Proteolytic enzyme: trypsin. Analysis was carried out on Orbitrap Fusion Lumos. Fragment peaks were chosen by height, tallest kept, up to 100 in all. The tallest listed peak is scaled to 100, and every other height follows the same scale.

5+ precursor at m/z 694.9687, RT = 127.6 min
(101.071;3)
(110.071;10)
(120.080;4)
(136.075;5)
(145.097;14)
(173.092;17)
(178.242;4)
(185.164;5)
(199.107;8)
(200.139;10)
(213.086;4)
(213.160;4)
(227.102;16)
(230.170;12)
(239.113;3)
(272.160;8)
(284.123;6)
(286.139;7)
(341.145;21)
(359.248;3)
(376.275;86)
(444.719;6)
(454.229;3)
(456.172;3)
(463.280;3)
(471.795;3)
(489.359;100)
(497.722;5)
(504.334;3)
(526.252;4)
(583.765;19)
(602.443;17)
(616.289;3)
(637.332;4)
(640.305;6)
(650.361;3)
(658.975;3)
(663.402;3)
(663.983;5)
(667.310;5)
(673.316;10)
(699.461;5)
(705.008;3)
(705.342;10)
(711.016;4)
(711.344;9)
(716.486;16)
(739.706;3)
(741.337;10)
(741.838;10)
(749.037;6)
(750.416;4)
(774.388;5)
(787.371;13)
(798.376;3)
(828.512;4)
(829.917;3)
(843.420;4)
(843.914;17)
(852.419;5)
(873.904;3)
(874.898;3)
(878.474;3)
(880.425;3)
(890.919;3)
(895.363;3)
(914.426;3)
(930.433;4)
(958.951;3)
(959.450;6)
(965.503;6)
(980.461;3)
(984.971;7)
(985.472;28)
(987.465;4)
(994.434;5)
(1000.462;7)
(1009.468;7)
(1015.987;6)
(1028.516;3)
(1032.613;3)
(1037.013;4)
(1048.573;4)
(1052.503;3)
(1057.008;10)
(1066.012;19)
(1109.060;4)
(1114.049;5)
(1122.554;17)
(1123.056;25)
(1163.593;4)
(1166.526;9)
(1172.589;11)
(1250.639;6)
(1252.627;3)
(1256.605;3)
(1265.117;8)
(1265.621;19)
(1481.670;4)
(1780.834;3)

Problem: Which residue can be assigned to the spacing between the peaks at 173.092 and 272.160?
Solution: A residue mass of 99.068, that of valine (V), matches the observed gap of 99.068.

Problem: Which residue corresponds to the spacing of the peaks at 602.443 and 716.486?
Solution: It works out to 114.043, which fits asparagine (N) (residue mass 114.043).

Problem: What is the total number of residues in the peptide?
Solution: It has 29 residues.

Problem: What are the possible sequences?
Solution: TAVIDHHNYDISDLGQHTLIVADPENLLK(+229.16)
P(correct): 0.99
Not ruled out: n/a

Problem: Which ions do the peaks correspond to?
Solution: 489.359: y2 | 376.275: y1 | 1123.056: b20++ 13C | 341.145: internal PEN | 1265.621: b23++ 13C | 1066.012: b19++ | 583.765: b10++ | 173.092: b2 | 602.443: y3 | 1122.554: b20++ | 227.102: internal PE | 716.486: y4 | 145.097: a2 | 230.170: tag ion | 741.838: b13++ 13C | 673.316: b18+++ | 110.071: imm H | 741.337: b13++ | 1057.008: b19-H2O++ | 711.344: b19+++ 13C | 1166.526: b10 | 272.160: b3 | 199.107: internal PE-CO | 1265.117: b23++ | 1000.462: b18-H2O++ | 286.139: internal DLG | 1009.468: b18++ | 444.719: b8++ | 284.123: internal ADP | 640.305: b11++ | 959.450: b17++ 13C | 136.075: imm Y | 185.164: internal VI-CO | 699.461: y4-NH3 | 1114.049: b20-NH3++ | 774.388: b7 | 637.332: b6 | 1481.670: b13 | 213.086: internal DP | 526.252: b9++ | 213.160: internal VI | 711.016: b19+++ | 454.229: internal PENL | 463.280: y6-NH3++ | 1256.605: b23-NH3++ | 239.113: internal HT | 958.951: b17++ | 359.248: y1-NH3 | 456.172: internal DPEN | 471.795: y6++ | 101.071: imm Q

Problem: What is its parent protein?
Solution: Dolichyl-diphosphooligosaccharide--protein glycosyltransferase 48 kDa subunit (DDOST, A0ABI7ZZP4), residues 137 to 165.

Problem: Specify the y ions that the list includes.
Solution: y1, y2, y3, y4 and y6.